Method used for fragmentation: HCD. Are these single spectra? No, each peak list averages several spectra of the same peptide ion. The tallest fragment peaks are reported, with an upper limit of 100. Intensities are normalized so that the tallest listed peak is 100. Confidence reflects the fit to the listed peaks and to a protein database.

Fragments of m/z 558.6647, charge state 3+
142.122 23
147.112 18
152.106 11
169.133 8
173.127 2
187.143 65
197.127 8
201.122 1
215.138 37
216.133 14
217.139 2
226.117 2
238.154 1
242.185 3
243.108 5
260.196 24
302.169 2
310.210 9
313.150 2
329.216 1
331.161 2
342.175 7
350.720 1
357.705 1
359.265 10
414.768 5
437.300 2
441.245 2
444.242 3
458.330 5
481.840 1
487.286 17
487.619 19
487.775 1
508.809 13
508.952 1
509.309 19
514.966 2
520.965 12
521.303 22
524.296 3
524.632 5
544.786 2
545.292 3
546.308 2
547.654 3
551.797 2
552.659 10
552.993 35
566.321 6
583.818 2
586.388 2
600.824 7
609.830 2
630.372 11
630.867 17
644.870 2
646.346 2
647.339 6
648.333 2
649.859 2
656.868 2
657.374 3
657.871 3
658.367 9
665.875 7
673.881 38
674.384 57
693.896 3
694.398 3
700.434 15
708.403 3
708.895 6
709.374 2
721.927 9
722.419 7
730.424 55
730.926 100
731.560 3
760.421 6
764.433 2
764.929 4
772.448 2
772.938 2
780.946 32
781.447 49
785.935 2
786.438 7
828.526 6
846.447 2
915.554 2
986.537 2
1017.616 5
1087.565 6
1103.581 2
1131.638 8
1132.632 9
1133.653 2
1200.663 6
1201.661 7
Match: LTISKDTSKNQVVLK - confident
Molecular formula: C73H132N20O24; Matched intensity: 67%; Residues whose order the peaks leave open: none
Ions assigned: y1 (147.11) | internal-IS-CO (173.13) | a2 (187.14) | b2-H2O (197.13) | internal-IS (201.12) | b2 (215.14) | internal-SK (216.13) | internal-SK isotope (217.14) | y2-H2O (242.19) | internal-NQ (243.11) | y2 (260.20) | internal-TIS (302.17) | b3-H2O (310.21) | internal-SKD-H2O (313.15) | internal-ISK (329.22) | internal-SKD (331.16) | internal-NQV (342.18) | y6 2+ (350.72) | y3 (359.27) | y7 2+ (414.77) | internal-NQVV (441.25) | internal-ISKD (444.24) | y4 (458.33) | y13 3+ (487.29) | y13 3+ isotope (487.62) | b9 2+ (487.78) | y9 2+ (508.81) | y14 3+ (520.97) | y14 3+ isotope (521.30) | b10 2+ (544.79) | prec-H2O 3+ (552.66) | prec-NH3 3+ (552.99) | y10 2+ (566.32) | y5 (586.39) | y11 2+ (630.37) | b12-NH3 2+ (649.86) | b6 (658.37) | y12 2+ (673.88) | y12 2+ isotope (674.38) | y6 (700.43) | y13 2+ (730.42) | b14 2+ (764.43) | y14-NH3 2+ (772.45) | y14-NH3 2+ isotope (772.94) | y14 2+ (780.95) | y14 2+ isotope (781.45) | y7 (828.53) | b8 (846.45) | y8 (915.55) | y10 (1131.64) | y10 isotope (1132.63) | y10 2nd isotope (1133.65)